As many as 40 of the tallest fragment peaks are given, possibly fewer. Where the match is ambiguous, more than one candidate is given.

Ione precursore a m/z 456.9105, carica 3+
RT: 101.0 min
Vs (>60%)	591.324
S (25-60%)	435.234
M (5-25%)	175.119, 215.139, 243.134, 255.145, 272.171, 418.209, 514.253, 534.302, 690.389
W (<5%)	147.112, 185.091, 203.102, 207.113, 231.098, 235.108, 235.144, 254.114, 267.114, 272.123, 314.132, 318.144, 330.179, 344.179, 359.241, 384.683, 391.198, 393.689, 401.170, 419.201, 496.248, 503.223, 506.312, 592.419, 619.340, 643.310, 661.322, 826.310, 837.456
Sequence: LETTSFVGVYPR
Conf.: 0.99
Alternatives: none in contention
Elemental formula: C63H97N15O19; Calculated mass: 1367.7085 Da; Error: +0.8 ppm; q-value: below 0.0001; Source protein: Uncharacterized protein (B9G79_05660, A0A1Z3N6I4); Organism: Bdellovibrio bacteriovorus; Residues the ladder does not order: L1-E2, T4-S5
Peaks accounted for:
175.119: y1
185.091: internal-TT-H2O
203.102: internal-TT
207.113: internal-SF-CO
215.139: a2
231.098: internal-ET
235.108: internal-SF
243.134: b2
255.145: y2-NH3
272.171: y2
344.179: b3
391.198: internal-SFVG
418.209: y3-NH3
435.234: y3
514.253: b5-H2O
534.302: y4
591.324: y5
661.322: b6-H2O
690.389: y6
837.456: y7

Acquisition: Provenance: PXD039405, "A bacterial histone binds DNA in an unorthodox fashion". The sample: organism: Bdellovibrio bacteriovorus; material: cells; extract: whole cell extract; method: Q Exactive, HCD, 120 min gradient. The proteins underwent trypsin digestion. Note that fragmentation was by HCD.